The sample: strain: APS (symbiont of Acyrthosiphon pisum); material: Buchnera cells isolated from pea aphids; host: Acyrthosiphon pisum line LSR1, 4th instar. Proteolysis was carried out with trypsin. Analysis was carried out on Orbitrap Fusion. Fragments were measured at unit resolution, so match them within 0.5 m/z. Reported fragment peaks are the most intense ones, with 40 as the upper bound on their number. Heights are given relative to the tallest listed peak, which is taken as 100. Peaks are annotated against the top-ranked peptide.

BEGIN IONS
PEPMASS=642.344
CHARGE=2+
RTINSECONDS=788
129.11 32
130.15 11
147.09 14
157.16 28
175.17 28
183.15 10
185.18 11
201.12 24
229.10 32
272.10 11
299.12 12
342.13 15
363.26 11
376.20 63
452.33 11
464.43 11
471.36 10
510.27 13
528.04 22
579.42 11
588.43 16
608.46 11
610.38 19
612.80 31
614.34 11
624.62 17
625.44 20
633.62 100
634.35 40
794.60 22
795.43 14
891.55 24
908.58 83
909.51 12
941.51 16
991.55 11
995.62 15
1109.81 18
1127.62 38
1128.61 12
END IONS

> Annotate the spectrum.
{"y1 +R": 175.17, "y3 +SN": 376.20, "y10": 1127.62, "b5": 608.46, "b8 +NAD": 908.58, "b9 +S": 995.62, "y1-H2O": 157.16, "y2-NH3": 272.10, "b8-NH3": 891.55, "a1": 129.11, "a4": 452.33, "parent-H2O^2": 633.62, "b8 iso1": 909.51, "y10 iso1": 1128.61}

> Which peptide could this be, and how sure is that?
1. RPLLQNADSNR (prob. 0.99)